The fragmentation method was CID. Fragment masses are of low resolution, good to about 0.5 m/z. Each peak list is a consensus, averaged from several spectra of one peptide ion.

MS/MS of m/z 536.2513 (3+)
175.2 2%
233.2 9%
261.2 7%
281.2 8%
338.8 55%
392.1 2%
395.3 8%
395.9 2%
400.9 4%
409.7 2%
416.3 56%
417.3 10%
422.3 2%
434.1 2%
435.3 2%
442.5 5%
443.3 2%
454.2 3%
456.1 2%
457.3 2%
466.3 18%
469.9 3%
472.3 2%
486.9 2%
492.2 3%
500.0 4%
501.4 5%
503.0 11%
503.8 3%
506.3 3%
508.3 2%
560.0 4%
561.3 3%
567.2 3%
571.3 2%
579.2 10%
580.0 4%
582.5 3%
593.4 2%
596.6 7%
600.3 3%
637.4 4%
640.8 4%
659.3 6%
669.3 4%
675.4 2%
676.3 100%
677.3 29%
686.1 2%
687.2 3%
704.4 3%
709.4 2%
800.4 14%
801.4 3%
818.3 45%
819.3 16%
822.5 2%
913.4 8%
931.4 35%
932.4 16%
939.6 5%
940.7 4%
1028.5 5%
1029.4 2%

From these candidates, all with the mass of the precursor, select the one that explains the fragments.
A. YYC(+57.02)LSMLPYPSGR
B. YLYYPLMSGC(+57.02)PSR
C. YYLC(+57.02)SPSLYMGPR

Which one? A, YYC(+57.02)LSMLPYPSGR. For the b and y ions, the match counts are 14 for A, 3 for B and 5 for C.

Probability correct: 99%
Peaks accounted for: {"y1": 175.2, "y4": 416.3, "y5": 579.2, "y6": 676.3, "y6++": 338.8, "y7++": 395.3, "y11++": 640.8, "b4": 600.3, "b5": 687.2, "b6": 818.3, "b6++": 409.7, "b7": 931.4, "b7++": 466.3, "b8": 1028.5, "b5-H2O": 669.3, "b7-H2O": 913.4, "y4 iso1": 417.3, "y6 iso1": 677.3, "b6 iso1": 819.3, "b7 iso1": 932.4, "b8 iso1": 1029.4}